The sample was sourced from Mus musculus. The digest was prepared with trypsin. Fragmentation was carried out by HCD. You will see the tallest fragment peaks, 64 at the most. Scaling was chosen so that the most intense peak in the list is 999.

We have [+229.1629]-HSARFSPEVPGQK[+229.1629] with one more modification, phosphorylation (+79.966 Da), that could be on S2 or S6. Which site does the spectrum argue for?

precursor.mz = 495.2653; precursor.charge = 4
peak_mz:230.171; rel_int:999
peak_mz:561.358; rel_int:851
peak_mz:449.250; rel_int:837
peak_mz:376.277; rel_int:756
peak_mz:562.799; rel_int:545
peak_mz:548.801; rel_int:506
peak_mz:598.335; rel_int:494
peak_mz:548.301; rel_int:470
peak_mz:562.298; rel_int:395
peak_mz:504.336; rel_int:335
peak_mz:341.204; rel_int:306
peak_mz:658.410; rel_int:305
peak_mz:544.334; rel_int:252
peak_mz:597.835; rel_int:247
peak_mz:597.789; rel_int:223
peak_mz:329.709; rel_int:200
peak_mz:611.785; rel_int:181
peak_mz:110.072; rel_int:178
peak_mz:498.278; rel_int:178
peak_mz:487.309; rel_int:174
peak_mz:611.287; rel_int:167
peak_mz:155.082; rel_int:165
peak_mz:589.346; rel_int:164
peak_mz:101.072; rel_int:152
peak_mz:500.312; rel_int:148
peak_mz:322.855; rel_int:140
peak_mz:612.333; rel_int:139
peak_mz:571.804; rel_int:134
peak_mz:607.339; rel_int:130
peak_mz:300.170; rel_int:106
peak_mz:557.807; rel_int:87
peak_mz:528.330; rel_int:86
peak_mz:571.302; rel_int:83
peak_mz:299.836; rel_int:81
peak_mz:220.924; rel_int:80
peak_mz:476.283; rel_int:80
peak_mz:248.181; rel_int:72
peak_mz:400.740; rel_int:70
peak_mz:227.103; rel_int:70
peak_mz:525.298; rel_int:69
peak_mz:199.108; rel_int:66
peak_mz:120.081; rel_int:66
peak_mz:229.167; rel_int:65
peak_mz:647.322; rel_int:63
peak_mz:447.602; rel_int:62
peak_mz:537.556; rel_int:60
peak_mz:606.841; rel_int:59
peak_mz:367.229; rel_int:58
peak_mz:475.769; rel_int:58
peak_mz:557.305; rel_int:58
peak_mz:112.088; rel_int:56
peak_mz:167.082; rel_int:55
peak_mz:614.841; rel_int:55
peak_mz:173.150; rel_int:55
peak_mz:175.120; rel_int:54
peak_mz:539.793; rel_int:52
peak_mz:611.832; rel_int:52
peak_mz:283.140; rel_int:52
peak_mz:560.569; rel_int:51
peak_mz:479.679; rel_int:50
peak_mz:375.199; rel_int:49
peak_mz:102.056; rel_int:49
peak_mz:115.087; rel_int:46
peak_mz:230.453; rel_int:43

b4^2 at 341.204 and b3 at 525.298 will fit S6 but will not fit S2. Result: site S6, [+229.1629]-HSARFS[+79.9663]PEVPGQK[+229.1629].

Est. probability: 99%
Peak labels: immonium Q (101.072); immonium E (102.056); immonium H (110.072); immonium R-NH3 (112.088); immonium F (120.081); internal PG (155.082); internal PE-CO (199.108); internal PE (227.103); tag ion (230.171); internal PGQ (283.140); y4^2 (329.709); b4^2 (341.204); b1 (367.229); y1 (376.277); b6-H3PO4^2 (449.250); y2-NH3 (487.309); y2 (504.336); b3 (525.298); y3-NH3 (544.334); y3 (561.358); b8-H3PO4^2 (562.298); b8-H3PO4^2 13C (562.799); b8^2 (611.287); b8^2 13C (611.785); b9-H3PO4^2 (611.832); y4 (658.410)